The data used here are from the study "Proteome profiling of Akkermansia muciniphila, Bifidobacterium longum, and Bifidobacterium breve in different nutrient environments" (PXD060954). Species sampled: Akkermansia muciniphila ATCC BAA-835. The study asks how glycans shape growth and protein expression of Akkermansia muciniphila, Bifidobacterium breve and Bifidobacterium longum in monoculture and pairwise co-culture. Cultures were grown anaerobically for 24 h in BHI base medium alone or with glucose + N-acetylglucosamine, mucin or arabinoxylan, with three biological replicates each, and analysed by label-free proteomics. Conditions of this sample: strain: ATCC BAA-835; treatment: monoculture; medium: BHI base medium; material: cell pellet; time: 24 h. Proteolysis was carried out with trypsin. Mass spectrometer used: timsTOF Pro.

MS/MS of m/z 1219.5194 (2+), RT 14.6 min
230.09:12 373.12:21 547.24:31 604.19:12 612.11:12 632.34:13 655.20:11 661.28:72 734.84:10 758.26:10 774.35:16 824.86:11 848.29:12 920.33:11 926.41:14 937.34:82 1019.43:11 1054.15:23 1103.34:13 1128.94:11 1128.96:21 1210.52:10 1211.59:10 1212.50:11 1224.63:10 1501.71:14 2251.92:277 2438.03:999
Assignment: SVPC(cam)DC(cam)AFPSATQNEINGEDAR
Certainty: 60%
Measured neutral mass: 2437.024 Da
Peak assignments: 547.24 [y5], 661.28 [y6], 774.35 [y7], 824.86 [y15^2], 937.34 [b8], 1210.52 [p-H2O^2], 1501.71 [y14], 2251.92 [y20]